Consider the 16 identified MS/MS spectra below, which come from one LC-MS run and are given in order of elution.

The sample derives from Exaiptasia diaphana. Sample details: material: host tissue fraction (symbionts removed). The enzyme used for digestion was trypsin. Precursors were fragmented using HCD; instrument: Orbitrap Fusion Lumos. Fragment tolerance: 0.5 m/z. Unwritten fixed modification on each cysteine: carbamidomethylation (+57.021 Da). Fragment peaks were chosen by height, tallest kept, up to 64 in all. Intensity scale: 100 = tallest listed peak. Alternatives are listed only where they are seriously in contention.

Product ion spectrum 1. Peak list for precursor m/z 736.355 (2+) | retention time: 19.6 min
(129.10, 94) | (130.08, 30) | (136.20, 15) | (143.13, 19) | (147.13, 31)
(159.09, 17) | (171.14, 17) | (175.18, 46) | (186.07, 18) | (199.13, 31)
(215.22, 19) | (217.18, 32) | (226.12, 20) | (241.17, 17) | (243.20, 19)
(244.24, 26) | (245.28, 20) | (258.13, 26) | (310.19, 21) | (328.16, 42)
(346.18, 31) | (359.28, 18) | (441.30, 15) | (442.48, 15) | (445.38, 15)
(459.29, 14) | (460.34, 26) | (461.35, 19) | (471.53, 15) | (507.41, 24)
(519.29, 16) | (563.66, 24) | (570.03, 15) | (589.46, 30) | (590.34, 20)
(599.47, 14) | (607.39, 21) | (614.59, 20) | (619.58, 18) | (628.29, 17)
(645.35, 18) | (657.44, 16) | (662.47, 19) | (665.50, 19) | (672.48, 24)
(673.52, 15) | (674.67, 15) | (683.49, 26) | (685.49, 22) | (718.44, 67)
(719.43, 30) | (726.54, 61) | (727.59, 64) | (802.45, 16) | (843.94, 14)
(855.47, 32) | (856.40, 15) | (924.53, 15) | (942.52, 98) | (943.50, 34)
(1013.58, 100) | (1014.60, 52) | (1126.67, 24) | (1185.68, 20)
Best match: ESELASEHETALR (confidence 99%)
Annotated peaks:
1013.58: y9
942.52: y8
727.59: parent-H2O^2
726.54: y6
1014.60: y9 iso1
175.18: y1
328.16: b3-H2O
943.50: y8 iso1
855.47: y7
217.18: b2
346.18: b3
199.13: b2-H2O
589.46: y5
460.34: y4
1126.67: y10
507.41: y9^2
359.28: y3
628.29: y11^2
924.53: y8-H2O
441.30: b4-H2O
856.40: y7 iso1
459.29: b4

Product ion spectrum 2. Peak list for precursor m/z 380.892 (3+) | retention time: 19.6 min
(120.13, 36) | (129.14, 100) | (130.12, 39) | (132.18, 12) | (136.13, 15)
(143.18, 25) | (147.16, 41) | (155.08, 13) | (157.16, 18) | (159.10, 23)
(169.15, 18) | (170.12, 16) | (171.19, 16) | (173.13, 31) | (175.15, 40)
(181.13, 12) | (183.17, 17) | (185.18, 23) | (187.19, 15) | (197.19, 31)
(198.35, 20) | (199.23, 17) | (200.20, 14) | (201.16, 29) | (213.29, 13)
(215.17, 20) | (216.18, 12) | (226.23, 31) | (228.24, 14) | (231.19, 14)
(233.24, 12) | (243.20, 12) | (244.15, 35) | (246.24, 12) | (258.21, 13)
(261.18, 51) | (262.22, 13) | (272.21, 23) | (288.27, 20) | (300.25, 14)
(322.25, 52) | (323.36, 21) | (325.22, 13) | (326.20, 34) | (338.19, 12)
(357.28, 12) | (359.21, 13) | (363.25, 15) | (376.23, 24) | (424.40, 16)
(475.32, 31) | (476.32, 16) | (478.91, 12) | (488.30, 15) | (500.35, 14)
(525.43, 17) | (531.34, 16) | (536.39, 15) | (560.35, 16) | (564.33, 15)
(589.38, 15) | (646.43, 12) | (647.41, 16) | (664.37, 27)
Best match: KVPVEIVDNK (confidence 99%)
Annotated peaks:
129.14: y1-H2O
261.18: y2
147.16: y1
475.32: y4
376.23: y3
424.40: b4
228.24: b2
325.22: b3
359.21: y6^2 or y3-NH3

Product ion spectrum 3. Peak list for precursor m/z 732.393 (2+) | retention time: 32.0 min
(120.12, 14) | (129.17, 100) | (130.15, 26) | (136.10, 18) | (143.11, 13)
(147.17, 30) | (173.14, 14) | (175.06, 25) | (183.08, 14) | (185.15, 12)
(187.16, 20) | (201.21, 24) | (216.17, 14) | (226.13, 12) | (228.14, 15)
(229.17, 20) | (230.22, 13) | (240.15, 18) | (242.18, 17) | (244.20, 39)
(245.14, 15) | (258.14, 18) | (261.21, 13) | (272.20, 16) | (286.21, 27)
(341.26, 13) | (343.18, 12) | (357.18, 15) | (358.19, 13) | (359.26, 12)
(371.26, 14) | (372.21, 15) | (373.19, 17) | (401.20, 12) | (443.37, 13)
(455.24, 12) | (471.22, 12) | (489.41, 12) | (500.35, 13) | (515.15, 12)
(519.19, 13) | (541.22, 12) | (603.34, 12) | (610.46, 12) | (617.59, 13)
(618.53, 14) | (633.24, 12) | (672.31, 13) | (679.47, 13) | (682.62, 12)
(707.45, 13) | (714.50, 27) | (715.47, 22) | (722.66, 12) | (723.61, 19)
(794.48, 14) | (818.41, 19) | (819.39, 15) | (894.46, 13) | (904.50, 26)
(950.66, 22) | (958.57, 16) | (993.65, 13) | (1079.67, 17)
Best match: VEGVEGVSHVLNPK (confidence 99%)
Annotated peaks:
129.17: y1-H2O
244.20: y2
147.17: y1
286.21: b3
201.21: a2
950.66: y9
229.17: b2
723.61: parent-H2O^2
258.14: a3
1079.67: y10
357.18: a4
618.53: y12^2
794.48: y7
993.65: b10
707.45: y6
894.46: b9
341.26: y3-NH3
471.22: y4

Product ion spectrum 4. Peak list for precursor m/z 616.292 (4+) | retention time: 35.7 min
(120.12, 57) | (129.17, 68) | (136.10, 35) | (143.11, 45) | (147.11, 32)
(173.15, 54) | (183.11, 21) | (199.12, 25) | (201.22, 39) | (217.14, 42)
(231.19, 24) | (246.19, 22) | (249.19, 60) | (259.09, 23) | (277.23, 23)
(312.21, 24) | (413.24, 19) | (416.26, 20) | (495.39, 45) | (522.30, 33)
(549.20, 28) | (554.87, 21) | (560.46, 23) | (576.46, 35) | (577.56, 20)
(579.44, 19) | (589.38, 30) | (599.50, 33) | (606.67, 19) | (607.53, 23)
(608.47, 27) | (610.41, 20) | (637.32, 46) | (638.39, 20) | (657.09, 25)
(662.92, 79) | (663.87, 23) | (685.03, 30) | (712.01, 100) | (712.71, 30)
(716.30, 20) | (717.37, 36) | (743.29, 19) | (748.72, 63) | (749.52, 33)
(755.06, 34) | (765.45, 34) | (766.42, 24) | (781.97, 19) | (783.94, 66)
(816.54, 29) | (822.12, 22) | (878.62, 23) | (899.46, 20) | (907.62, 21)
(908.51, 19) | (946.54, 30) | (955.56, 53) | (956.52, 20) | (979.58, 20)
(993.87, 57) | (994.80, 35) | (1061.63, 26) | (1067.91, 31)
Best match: LSEFGDGNFKTDTATLKDTNCK (confidence 99%)
Annotated peaks:
712.01: y19^3
662.92: y18^3
129.17: y1-H2O
783.94: y21^3 or b15-H2O^2
748.72: y13^2
993.87: y18^2
120.12: imm. F
173.15: a2
637.32: y5
201.22: b2
576.46: y10^2
755.06: y20^3
765.45: y6
522.30: y4
147.11: y1
312.21: b3-H2O
878.62: y7
822.12: y14^2
183.11: b2-H2O
907.62: y16^2
979.58: y8
638.39: y5 iso1

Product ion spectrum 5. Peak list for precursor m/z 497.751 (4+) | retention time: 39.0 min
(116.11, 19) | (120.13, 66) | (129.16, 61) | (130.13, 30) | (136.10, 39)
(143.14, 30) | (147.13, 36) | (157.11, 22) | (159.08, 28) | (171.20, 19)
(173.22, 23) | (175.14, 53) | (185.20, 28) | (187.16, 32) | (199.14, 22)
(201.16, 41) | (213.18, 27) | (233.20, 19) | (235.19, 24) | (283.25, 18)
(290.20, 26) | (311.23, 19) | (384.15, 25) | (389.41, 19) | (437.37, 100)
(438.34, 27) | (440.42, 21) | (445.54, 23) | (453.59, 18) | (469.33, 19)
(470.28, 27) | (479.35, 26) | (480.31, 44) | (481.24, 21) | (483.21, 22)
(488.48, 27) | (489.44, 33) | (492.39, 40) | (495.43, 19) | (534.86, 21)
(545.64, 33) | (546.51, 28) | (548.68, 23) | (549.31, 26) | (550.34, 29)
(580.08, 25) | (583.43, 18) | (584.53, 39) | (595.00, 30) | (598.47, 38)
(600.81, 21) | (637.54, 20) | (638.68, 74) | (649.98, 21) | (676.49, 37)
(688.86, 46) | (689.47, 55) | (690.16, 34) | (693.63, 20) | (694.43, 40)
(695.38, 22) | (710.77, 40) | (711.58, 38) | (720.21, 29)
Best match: STEEENHRLVVGSLFDR (confidence 99%)
Annotated peaks:
437.37: y3
120.13: imm. F
175.14: y1
694.43: y6
492.39: b8^2
598.47: b10^2
676.49: b12^2
690.16: b6
720.21: b13^2
550.34: y4
438.34: y3 iso1
290.20: y2
157.11: y1-H2O
695.38: y6 iso1
649.98: y11^2
637.54: y5
171.20: b2-H2O

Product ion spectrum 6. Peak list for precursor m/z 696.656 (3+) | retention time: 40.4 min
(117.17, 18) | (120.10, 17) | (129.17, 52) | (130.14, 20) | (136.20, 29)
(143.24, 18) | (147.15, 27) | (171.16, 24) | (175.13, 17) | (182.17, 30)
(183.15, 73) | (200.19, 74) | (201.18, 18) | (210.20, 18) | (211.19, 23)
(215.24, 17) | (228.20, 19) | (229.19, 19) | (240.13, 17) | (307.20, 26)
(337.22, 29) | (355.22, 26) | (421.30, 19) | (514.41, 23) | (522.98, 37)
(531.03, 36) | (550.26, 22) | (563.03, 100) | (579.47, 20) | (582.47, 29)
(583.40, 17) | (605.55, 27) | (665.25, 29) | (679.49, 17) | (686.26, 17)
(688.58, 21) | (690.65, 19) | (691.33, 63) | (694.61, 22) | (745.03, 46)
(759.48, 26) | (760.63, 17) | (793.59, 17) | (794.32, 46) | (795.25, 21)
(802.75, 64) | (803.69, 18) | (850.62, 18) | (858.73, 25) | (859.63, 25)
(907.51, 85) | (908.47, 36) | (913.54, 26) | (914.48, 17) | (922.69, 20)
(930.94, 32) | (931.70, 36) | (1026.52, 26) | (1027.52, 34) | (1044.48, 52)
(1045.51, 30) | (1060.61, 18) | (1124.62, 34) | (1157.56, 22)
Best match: QVGSLDTTELHLEDENCK (confidence 99%)
Annotated peaks:
907.51: y7
200.19: a2
802.75: y13^2
129.17: y1-H2O
1044.48: y8
745.03: y12^2
794.32: y6
522.98: b10^2
908.47: y7 iso1
930.94: y16^2
1045.51: y8 iso1
582.47: b11-H2O^2 or b6-H2O
665.25: y5
147.15: y1
307.20: y2
1026.52: y8-H2O or b10-H2O
355.22: b4-NH3
211.19: b2-NH3 or y3^2
694.61: y11^2
1157.56: y9
550.26: y4
795.25: y6 iso1
579.47: y9^2
228.20: b2
421.30: y3
210.20: b2-H2O

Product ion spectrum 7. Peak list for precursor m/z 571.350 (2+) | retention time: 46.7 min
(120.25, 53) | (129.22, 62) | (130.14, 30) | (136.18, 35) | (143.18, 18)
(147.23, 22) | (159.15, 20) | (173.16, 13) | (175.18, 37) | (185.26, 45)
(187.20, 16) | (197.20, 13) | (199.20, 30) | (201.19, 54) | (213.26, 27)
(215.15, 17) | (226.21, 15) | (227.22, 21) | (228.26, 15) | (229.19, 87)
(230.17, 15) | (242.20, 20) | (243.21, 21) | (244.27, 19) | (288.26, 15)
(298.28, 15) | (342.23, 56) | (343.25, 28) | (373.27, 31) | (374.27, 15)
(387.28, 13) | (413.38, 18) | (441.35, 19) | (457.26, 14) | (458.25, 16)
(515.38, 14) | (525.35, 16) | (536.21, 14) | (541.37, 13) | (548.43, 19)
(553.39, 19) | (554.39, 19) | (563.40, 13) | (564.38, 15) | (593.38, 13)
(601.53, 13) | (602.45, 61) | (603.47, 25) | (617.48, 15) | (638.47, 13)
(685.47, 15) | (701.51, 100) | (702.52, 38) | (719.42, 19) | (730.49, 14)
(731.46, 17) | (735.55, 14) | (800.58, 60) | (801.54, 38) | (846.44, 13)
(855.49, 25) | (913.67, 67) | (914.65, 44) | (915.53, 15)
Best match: VELVVSQVIR (confidence 99%)
Annotated peaks:
701.51: y6
229.19: b2
913.67: y8
602.45: y5
800.58: y7
342.23: b3
201.19: a2
914.65: y8 iso1
702.52: y6 iso1
801.54: y7 iso1
175.18: y1
603.47: y5 iso1
441.35: b4
413.38: a4
288.26: y2
515.38: y4
387.28: y3

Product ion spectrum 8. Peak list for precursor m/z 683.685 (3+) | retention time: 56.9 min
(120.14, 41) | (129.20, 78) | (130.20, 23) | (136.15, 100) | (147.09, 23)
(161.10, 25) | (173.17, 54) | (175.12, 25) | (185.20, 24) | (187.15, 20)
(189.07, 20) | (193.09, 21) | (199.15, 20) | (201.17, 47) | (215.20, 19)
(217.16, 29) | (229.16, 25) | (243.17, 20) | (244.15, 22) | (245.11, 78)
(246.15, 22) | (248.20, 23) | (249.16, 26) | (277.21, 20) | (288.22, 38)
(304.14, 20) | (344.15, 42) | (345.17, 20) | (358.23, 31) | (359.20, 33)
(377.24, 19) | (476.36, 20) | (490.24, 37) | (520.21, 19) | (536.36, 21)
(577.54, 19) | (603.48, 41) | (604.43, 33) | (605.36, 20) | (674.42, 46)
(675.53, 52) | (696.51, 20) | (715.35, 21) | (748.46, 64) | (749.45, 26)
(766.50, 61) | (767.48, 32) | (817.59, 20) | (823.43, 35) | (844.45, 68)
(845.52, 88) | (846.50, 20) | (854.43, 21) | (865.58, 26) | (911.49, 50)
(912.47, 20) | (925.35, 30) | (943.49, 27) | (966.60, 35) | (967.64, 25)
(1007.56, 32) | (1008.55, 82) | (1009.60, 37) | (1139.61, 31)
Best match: TSDYIKDPYTVYLIETK (confidence 99%)
Annotated peaks:
136.15: imm. Y
129.20: y1-H2O
766.50: y6
603.48: y5
490.24: y4
966.60: y8
823.43: b7
767.48: y6 iso1
865.58: y7
967.64: y8 iso1
161.10: a2
147.09: y1
248.20: y2
189.07: b2
304.14: b3
377.24: y3

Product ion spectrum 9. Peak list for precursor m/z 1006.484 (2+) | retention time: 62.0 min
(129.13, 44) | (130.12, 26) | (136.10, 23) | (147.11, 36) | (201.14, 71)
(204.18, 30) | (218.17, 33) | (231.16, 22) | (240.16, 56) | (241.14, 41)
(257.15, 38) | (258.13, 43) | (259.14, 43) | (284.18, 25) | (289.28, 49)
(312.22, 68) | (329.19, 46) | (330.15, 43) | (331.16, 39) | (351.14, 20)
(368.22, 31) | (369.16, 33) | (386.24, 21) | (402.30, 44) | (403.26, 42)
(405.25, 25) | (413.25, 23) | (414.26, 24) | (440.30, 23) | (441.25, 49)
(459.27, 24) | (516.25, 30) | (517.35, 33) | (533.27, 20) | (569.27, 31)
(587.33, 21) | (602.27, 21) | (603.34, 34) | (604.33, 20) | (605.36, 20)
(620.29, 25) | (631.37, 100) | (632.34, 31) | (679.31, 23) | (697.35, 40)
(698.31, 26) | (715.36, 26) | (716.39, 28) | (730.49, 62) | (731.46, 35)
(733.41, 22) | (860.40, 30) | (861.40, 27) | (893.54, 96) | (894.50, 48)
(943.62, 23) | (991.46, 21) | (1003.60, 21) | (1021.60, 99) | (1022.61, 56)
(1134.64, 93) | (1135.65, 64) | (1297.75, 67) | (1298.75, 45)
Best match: EEAEQQYIQYVNDLAAK (confidence 99%)
Annotated peaks:
631.37: y6
1021.60: y9
893.54: y8
1134.64: y10
312.22: b3-H2O
1297.75: y11
1135.65: y10 iso1
730.49: y7
1022.61: y9 iso1
289.28: y3
441.25: b4-H2O
894.50: y8 iso1
1298.75: y11 iso1
402.30: y4
129.13: y1-H2O
259.14: b2
697.35: b6-H2O
147.11: y1
731.46: y7 iso1
218.17: y2
517.35: y5
569.27: b5-H2O
632.34: y6 iso1
860.40: b7-H2O
715.36: b6
459.27: b4
136.10: imm. Y
231.16: a2
1003.60: y9-H2O
587.33: b5
991.46: b8

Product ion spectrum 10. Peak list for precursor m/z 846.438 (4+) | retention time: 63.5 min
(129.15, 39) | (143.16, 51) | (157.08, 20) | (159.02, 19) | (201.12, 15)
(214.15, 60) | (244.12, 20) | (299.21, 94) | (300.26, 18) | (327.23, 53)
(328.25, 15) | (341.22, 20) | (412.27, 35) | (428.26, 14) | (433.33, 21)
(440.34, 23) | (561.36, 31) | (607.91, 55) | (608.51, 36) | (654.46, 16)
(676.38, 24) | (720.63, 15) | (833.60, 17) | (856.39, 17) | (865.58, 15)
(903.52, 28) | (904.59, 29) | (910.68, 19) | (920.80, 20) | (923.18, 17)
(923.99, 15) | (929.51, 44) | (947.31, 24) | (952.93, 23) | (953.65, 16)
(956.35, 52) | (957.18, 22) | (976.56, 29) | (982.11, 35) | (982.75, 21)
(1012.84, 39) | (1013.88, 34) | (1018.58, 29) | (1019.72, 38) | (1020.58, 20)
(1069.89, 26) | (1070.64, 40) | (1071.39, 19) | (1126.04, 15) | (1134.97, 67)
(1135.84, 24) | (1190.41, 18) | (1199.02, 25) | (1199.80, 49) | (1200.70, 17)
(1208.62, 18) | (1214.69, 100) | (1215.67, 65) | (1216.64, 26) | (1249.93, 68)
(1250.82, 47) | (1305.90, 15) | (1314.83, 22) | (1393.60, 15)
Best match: GVGIISAGTETEEDIAERLNIPVDQVDKSQAK (confidence 99%)
Annotated peaks:
1214.69: y11
1249.93: y22^2
1134.97: y20^2
1215.67: y11 iso1
214.15: b3
607.91: y11^2
327.23: b4
956.35: y17^2
929.51: y25^3
1012.84: y18^2
129.15: a2 or y1-H2O
1019.72: y28^3 or b20-H2O^2
982.11: y27^3
561.36: y5
1018.58: y9
903.52: y8
1199.02: y21^2
676.38: y6
952.93: y26^3
440.34: b5
433.33: y4
920.80: y16^2
157.08: b2
833.60: y22^3
1393.60: y25^2
201.12: y2-NH3

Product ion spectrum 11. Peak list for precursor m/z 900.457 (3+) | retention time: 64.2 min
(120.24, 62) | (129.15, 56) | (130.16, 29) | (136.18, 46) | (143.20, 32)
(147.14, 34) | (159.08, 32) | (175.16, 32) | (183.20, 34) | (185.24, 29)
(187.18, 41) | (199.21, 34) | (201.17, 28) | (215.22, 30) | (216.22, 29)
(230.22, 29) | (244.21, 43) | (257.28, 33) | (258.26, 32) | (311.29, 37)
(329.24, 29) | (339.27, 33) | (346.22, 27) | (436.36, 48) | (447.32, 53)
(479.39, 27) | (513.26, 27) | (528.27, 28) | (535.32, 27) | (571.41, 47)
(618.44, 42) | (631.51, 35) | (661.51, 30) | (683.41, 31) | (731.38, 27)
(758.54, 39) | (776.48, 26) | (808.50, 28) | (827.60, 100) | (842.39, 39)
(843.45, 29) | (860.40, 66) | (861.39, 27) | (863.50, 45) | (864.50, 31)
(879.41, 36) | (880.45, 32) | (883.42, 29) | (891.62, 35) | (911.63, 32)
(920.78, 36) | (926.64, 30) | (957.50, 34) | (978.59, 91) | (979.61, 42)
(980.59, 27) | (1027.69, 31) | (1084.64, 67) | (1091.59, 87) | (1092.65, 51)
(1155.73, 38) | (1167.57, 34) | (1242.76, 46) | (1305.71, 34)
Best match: VSVSQDDEPPIQVTLLDSDTITQAK (confidence 99%)
Annotated peaks:
978.59: y9
1091.59: y10
860.40: b8
129.15: y1-H2O
447.32: y4
1092.65: y10 iso1
863.50: y8
979.61: y9 iso1
187.18: b2
842.39: b8-H2O
920.78: y17^2
1167.57: b11
147.14: y1
1305.71: y12
957.50: b9
159.08: a2
864.50: y8 iso1
661.51: y6
329.24: y3-NH3
201.17: y2-NH3
346.22: y3
861.39: b8 iso1
479.39: b9^2
731.38: b7
776.48: y7

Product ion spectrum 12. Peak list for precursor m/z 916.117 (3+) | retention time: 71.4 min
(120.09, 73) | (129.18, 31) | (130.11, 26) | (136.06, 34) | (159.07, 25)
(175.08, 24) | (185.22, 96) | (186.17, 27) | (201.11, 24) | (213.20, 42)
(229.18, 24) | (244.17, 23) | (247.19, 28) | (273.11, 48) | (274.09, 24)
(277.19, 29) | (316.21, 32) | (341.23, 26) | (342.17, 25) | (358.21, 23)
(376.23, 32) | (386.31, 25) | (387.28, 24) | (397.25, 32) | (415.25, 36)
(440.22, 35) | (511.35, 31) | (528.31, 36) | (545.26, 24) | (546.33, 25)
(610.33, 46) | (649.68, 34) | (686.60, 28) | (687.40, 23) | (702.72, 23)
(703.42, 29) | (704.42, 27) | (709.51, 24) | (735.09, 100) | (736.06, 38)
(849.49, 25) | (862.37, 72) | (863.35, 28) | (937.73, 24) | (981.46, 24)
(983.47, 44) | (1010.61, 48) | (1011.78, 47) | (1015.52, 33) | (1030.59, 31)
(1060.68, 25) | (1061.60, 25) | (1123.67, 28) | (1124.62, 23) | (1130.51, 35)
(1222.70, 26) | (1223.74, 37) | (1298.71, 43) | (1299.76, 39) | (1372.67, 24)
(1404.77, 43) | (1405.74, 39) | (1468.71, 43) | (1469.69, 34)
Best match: LVEDAVVFEYLPHDDLNNLDM[Oxidation]LR (confidence 90%)
Annotated peaks:
735.09: y12^2
185.22: a2
120.09: imm. F
1468.71: y12
213.20: b2
528.31: b5
136.06: imm. Y
1469.69: y12 iso1
686.60: y11^2
1060.68: y17^2
937.73: y15^2
175.08: y1
229.18: b4^2

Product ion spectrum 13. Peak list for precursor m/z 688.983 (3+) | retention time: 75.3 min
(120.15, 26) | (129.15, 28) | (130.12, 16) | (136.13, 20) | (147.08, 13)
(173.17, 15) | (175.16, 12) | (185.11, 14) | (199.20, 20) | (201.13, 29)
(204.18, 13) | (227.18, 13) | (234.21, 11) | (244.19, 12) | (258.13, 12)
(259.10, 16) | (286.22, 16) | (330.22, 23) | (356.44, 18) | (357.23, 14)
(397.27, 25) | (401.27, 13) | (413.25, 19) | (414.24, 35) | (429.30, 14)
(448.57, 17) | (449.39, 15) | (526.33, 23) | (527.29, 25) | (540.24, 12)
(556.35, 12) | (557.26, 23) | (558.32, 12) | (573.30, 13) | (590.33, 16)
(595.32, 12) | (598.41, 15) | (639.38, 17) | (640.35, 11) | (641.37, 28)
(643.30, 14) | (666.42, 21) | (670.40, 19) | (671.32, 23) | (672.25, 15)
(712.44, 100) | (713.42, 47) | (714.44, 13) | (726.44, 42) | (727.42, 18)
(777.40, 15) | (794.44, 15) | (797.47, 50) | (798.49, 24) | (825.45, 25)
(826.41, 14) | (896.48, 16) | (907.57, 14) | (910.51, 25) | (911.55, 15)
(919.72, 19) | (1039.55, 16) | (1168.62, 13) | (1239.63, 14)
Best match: [Gln->pyro-Glu]-QNDDTSEINSALQAYIDGK (confidence 90%)
Annotated peaks:
414.24: y4-H2O
129.15: y1-H2O
557.26: b5
666.42: y6
136.13: imm. Y
590.33: y11^2
794.44: y7
777.40: y7-NH3
907.57: y8
204.18: y2
147.08: y1
540.24: b5-NH3
595.32: y5
558.32: b5 iso1

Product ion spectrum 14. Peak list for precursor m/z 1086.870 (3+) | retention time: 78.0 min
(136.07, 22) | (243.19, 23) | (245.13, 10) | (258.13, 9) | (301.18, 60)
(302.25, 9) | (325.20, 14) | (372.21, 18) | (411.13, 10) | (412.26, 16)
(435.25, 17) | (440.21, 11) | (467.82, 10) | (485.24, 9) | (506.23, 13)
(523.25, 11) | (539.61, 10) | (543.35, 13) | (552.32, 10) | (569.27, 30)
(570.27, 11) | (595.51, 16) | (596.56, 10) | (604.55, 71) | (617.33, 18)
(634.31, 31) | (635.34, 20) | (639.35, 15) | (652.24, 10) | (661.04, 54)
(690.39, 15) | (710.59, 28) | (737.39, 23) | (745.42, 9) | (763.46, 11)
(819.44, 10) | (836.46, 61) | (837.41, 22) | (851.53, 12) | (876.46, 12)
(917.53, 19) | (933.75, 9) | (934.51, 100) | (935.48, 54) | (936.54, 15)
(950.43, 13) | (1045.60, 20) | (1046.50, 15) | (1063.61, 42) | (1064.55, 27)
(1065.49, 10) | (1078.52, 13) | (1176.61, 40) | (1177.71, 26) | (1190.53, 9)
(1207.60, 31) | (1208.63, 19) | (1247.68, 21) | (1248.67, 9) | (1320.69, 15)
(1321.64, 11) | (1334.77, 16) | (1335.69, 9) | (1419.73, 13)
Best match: NPIDEPAVNQELVYGVDASAIEPFFNQPGK (confidence 99%)
Annotated peaks:
934.51: y8
604.55: b11^2
836.46: b8
301.18: y3
661.04: b12^2
935.48: y8 iso1
1063.61: y9
1176.61: y10
1207.60: b11
569.27: b5
710.59: b13^2
1064.55: y9 iso1
1177.71: y10 iso1
737.39: b7
136.07: imm. Y
837.41: y7
1247.68: y11
1045.60: y9-H2O
1208.63: b11 iso1
917.53: y8-NH3
1334.77: y12
412.26: y4-NH3 or a4
690.39: y6
1320.69: b12
325.20: b3
1078.52: b10
1419.73: b13
950.43: b9
543.35: y5
570.27: b5 iso1
1321.64: b12 iso1
440.21: b4
467.82: y8^2
819.44: b8-NH3 or y7-H2O
552.32: b5-NH3
1248.67: y11 iso1
1190.53: b11-NH3
1335.69: y12 iso1

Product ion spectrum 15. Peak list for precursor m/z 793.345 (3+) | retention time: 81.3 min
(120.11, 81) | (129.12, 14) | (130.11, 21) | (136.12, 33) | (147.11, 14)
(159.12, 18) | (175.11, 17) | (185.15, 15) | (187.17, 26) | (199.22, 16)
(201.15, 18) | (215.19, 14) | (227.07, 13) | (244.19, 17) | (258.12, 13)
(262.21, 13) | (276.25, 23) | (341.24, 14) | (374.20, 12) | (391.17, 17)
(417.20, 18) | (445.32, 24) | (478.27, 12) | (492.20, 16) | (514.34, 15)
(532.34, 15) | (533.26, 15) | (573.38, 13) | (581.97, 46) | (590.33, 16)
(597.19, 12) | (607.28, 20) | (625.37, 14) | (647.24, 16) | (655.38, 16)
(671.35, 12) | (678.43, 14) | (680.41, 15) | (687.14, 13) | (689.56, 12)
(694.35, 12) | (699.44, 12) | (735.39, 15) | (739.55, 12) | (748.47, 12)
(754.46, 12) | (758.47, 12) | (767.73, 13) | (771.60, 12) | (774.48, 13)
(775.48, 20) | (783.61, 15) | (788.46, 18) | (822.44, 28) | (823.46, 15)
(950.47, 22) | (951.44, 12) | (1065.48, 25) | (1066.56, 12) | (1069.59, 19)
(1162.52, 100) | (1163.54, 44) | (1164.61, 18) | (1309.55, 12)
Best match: [Gln->pyro-Glu]-QGYLSDFQFFPDQSQDTESR (confidence 99%)
Annotated peaks:
1162.52: y10
120.11: imm. F
581.97: y10^2
1163.54: y10 iso1
136.12: imm. Y
822.44: y7 or b14^2
1065.48: y9
445.32: b4
950.47: y8
607.28: y5
1069.59: b9
417.20: a4
244.19: y2-H2O
391.17: y3
175.11: y1
492.20: y4
655.38: y11^2
647.24: b6
735.39: y6
533.26: y9^2
532.34: b5
514.34: b5-H2O
262.21: y2
374.20: y3-NH3
1066.56: y9 iso1
951.44: y8 iso1
1309.55: y11

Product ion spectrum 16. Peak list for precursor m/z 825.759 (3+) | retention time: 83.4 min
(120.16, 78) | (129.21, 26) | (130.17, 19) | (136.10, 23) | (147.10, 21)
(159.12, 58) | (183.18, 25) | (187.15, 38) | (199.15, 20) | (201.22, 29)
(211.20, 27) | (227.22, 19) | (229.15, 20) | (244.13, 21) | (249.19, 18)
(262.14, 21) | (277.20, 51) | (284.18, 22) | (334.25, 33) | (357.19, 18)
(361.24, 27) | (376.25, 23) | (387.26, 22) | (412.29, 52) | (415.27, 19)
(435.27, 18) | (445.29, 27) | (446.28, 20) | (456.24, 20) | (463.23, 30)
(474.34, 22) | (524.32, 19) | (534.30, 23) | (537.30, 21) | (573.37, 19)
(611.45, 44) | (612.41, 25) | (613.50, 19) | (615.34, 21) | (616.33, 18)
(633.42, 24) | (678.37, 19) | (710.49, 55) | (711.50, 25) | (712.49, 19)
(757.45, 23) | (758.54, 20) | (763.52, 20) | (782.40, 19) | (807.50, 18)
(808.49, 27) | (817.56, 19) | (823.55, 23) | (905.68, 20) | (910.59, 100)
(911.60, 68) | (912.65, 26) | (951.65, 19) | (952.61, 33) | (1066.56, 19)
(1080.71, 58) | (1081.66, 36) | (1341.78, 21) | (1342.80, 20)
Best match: SVFEVASSDLVNM[Oxidation]GISIVSYTIK (confidence 99%)
Annotated peaks:
910.59: y8
120.16: imm. F
911.60: y8 iso1
159.12: a2
1080.71: y10
710.49: y6
412.29: y7^2
611.45: y5
187.15: b2
1081.66: y10 iso1
334.25: b3
463.23: b4
445.29: b4-H2O
361.24: y3
129.21: y1-H2O
711.50: y6 iso1
633.42: b6
136.10: imm. Y
823.55: y7
1341.78: y12
615.34: b6-H2O
147.10: y1
1342.80: y12 iso1
524.32: y4
435.27: a4
807.50: b8